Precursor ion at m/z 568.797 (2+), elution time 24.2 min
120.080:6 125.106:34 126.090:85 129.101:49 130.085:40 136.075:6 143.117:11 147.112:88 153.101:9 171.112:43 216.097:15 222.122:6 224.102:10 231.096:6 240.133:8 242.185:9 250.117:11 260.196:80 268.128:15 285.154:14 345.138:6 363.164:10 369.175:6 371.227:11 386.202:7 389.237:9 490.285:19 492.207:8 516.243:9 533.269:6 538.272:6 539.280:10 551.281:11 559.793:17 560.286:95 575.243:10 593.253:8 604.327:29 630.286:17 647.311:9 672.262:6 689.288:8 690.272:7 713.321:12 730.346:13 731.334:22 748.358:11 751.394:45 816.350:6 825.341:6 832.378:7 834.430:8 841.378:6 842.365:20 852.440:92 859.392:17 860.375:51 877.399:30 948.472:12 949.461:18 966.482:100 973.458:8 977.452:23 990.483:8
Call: [Acetyl]-KNTFNTEIK
Estimated confidence: 0.90
Competing matches: none close
Formula: C50H81N13O17
Calculated monoisotopic mass: 1135.5873 Da
Bond coverage: 8 of 8
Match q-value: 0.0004
Source protein: Lipid/polyisoprenoid-binding YceI-like domain-containing protein (Fjoh_1778, A5FJ15)
Residues: 69-77
Species: Flavobacterium johnsoniae
Order not shown by the fragments: none
Marked peaks: y1 at 147.112 | y2 at 260.196 | y3 at 389.237 | y4 at 490.285 | y5 at 604.327 | y6 at 751.394 | y7 at 852.440 | y8 at 966.482 | b1 at 171.112 | b2 at 285.154 | b3 at 386.202 | b4 at 533.269 | b5 at 647.311 | b6 at 748.358 | b7 at 877.399 | b8 at 990.483 | y1-H2O at 129.101 | y1-NH3 at 130.085 | y2-H2O at 242.185 | y3-H2O at 371.227 | y7-H2O at 834.430 | y8-H2O at 948.472 | y8-NH3 at 949.461 | b2-NH3 at 268.128 | b3-NH3 at 369.175 | b4-NH3 at 516.243 | b5-NH3 at 630.286 | b6-H2O at 730.346 | b6-NH3 at 731.334 | b7-H2O at 859.392 | b7-NH3 at 860.375 | b8-NH3 at 973.458 | a1 at 143.117 | precursor-H2O^2 at 559.793 | precursor-NH3^2 at 560.286 | NT internal at 216.097 | TE internal at 231.096 | NTE internal at 345.138 | NTF internal at 363.164 | FNTE internal at 492.207 | imm F at 120.080

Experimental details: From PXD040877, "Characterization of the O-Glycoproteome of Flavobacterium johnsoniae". Sample origin: Flavobacterium johnsoniae UW101. Digestion enzyme: trypsin. Spectra were acquired on Orbitrap Fusion Lumos.